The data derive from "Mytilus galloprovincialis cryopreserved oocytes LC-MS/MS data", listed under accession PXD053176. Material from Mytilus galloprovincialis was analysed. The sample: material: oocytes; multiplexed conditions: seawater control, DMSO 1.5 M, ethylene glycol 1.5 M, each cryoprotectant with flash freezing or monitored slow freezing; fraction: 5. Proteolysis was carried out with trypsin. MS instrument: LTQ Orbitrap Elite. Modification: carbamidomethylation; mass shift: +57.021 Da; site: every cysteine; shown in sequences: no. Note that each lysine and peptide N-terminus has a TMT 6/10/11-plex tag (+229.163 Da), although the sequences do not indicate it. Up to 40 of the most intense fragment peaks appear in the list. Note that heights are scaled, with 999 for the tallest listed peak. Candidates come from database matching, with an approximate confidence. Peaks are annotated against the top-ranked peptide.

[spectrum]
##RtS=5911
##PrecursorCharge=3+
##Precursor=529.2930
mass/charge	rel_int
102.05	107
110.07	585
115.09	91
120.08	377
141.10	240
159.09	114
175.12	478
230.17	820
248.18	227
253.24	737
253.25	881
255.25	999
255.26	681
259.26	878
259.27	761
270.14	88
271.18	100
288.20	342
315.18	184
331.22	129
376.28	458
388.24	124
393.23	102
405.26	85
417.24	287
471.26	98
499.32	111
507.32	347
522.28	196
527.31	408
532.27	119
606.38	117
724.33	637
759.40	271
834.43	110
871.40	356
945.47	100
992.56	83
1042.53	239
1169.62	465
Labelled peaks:
m/z 175.12: y1
m/z 288.20: y2
m/z 417.24: y3
m/z 532.27: y4
m/z 759.40: y6
m/z 945.47: y7
m/z 1042.53: y8
m/z 331.22: b1
m/z 388.24: b2
m/z 471.26: b6^2+
m/z 1169.62: b8
m/z 271.18: y2-NH3
m/z 527.31: b3-NH3
m/z 102.05: immonium E
m/z 159.09: immonium W
m/z 230.17: intact tag
Best match: TGRPWNIDELR
Assignment confidence: 0.99
Modified residues: only the fixed ones
Molecular formula: C67[13C]4H113N20[15N]O20
Theoretical neutral mass: 1584.8575 Da
Precursor mass error: -0.2 ppm
Explained intensity: 31%
From protein: Large ribosomal subunit protein uL29m (MGAL_10B008362, A0A8B6BKU1)
Precursor neutral mass: 1584.857 Da